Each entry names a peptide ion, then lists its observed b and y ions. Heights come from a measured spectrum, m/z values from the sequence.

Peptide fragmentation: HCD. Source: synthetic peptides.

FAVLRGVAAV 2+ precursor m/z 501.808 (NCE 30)
- 118.086 (80) [y1]
- 189.123 (61) [y2]
- 219.113 (62) [b2]
- 260.160 (7) [y3]
- 318.181 (13) [b3]
- 372.232 (9) [b7 2+]
- 407.750 (10) [b8 2+]
- 443.269 (6) [b9 2+]
- 572.352 (11) [y6]
- 587.366 (10) [b5]
- 644.388 (7) [b6]
- 685.436 (54) [y7]
- 743.456 (34) [b7]
- 784.504 (89) [y8]
- 814.493 (100) [b8]
- 855.541 (32) [y9]
- 885.531 (84) [b9]

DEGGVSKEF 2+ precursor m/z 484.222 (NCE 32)
- 166.086 (33) [y1]
- 245.077 (100) [b2]
- 295.129 (6) [y2]
- 302.098 (17) [b3]
- 305.166 (2) [y5 2+]
- 359.120 (29) [b4]
- 423.224 (34) [y3]
- 458.188 (5) [b5]
- 510.256 (76) [y4]
- 545.220 (2) [b6]
- 609.324 (13) [y5]
- 666.346 (18) [y6]
- 673.315 (2) [b7]
- 723.367 (94) [y7]
- 802.358 (14) [b8]

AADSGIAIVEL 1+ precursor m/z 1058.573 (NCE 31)
- 143.081 (2) [b2]
- 258.108 (6) [b3]
- 261.145 (5) [y2]
- 345.140 (3) [b4]
- 360.213 (6) [y3]
- 402.162 (29) [b5]
- 515.246 (64) [b6]
- 586.283 (100) [b7]
- 699.367 (35) [b8]
- 798.436 (9) [b9]
- 927.478 (3) [b10]

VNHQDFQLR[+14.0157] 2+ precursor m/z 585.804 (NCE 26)
- 189.135 (4) [y1]
- 214.119 (3) [b2]
- 302.219 (2) [y2]
- 351.178 (14) [b3]
- 430.277 (2) [y3]
- 479.249 (100) [y7 2+]
- 536.270 (29) [y8 2+]
- 594.263 (3) [b5]
- 692.373 (18) [y5]
- 741.331 (1) [b6]
- 820.431 (30) [y6]
- 869.390 (2) [b7]
- 957.490 (10) [y7]
- 982.474 (1) [b8]

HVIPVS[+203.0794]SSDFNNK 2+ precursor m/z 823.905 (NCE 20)
- 237.135 (57) [b2]
- 350.219 (100) [b3]
- 375.199 (1) [y3]
- 522.267 (11) [y4]
- 546.340 (3) [b5]
- 649.299 (2) [y10 2+]
- 705.841 (11) [y11 2+]
- 1101.469 (2) [y8]
- 1125.542 (4) [b9]
- 1297.591 (65) [y10]
- 1410.675 (27) [y11]
- 1509.743 (2) [y12]

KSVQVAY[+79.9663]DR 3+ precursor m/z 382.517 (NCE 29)
- 175.119 (30) [y1]
- 216.134 (2) [b2]
- 222.134 (6) [b4 2+]
- 290.146 (15) [y2]
- 302.610 (13) [y4 2+]
- 315.203 (13) [b3]
- 443.261 (19) [b4]
- 533.176 (90) [y3]
- 542.330 (15) [b5]
- 604.213 (100) [y4]
- 703.281 (16) [y5]

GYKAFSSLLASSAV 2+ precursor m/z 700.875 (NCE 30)
- 118.086 (27) [y1]
- 189.123 (94) [y2]
- 221.092 (6) [b2]
- 276.155 (29) [y3]
- 349.187 (14) [b3]
- 363.187 (24) [y4]
- 420.224 (31) [b4]
- 427.724 (24) [b8 2+]
- 434.225 (19) [y5]
- 484.266 (77) [b9 2+]
- 519.785 (45) [b10 2+]
- 547.309 (12) [y6]
- 563.301 (10) [b11 2+]
- 567.293 (37) [b5]
- 654.325 (22) [b6]
- 672.364 (11) [y13 2+]
- 741.357 (22) [b7]
- 854.441 (100) [b8]
- 967.525 (72) [b9]
- 1038.562 (47) [b10]
- 1125.594 (15) [b11]
- 1212.626 (9) [b12]
- 1283.663 (6) [b13]

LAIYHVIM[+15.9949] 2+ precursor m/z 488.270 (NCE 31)
- 166.053 (100) [y1]
- 185.128 (86) [b2]
- 279.137 (42) [y2]
- 378.206 (12) [y3]
- 396.210 (13) [y6 2+]
- 515.265 (69) [y4]
- 598.335 (20) [b5]
- 678.328 (79) [y5]
- 697.403 (69) [b6]
- 791.412 (99) [y6]
- 862.449 (76) [y7]

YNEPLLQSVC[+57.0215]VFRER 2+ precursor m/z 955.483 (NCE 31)
- 175.119 (25) [y1]
- 278.114 (12) [b2]
- 752.409 (100) [y12 2+]
- 816.930 (12) [y13 2+]